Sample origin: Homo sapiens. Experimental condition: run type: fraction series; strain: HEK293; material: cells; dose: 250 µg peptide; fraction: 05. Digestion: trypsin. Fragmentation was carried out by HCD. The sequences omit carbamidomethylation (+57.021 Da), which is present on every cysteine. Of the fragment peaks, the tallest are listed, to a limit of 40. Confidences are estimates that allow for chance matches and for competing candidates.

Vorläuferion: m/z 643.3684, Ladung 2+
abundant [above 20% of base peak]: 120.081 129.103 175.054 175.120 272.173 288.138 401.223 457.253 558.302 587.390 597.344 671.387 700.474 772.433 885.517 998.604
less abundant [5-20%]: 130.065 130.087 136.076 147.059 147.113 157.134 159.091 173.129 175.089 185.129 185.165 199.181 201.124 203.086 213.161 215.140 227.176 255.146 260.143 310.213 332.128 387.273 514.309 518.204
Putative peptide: [+43.0058]-MILLTLTGQPR (prob. 99%)
Mods: carbamylation on the N-terminus
Error: -0.1 ppm
Protein match: NADH-ubiquinone oxidoreductase chain 5 (MT-ND5, P03915)
Protein's organism: Homo sapiens
Order not shown by the fragments: G8-Q9
Peak identities: {"b2": 288.14, "y7": 772.43, "b1": 175.05, "y8": 885.52, "b3": 401.22, "y5": 558.30, "y4": 457.25, "y1": 175.12, "y2": 272.17, "y6": 671.39, "y9": 998.60, "b5-H2O": 597.34, "y2-NH3": 255.15, "int IL-CO": 199.18, "int IL": 227.18, "b4": 514.31, "a1": 147.06, "int LT": 215.14, "a2": 260.14}